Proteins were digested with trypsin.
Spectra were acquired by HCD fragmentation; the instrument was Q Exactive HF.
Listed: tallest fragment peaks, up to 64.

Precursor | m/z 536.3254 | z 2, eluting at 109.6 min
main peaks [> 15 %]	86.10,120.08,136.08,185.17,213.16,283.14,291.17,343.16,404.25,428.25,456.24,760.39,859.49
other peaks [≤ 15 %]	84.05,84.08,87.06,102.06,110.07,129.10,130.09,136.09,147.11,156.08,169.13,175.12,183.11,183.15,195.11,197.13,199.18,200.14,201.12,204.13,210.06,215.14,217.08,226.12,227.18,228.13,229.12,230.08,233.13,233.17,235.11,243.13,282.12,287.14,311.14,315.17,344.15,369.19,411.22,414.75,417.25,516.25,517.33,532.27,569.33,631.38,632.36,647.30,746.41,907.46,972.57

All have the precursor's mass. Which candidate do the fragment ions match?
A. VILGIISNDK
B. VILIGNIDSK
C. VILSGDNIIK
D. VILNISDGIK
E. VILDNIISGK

(E)
Matches (b and y ions) = 5 for A, 5 for B, 5 for C, 6 for D and 10 for E.

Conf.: 99%
Labelled peaks: y1 (147.11) | y2 (204.13) | y3 (291.17) | y4 (404.25) | y5 (517.33) | y6 (631.38) | y7 (746.41) | y8 (859.49) | y9 (972.57) | b2 (213.16) | y1-H2O (129.10) | y1-NH3 (130.09) | a2 (185.17) | internal-IS-H2O (183.11) | internal-IL-CO (199.18) | internal-NI-CO (200.14) | internal-IS (201.12) | internal-IL (227.18) | internal-NI (228.13) | internal-LD (229.12) | internal-DN (230.08) | internal-LDN (343.16) | internal-NIIS (428.25) | internal-ILDN (456.24) | immonium K-NH3 (84.08) | immonium L/I (86.10) | immonium N (87.06)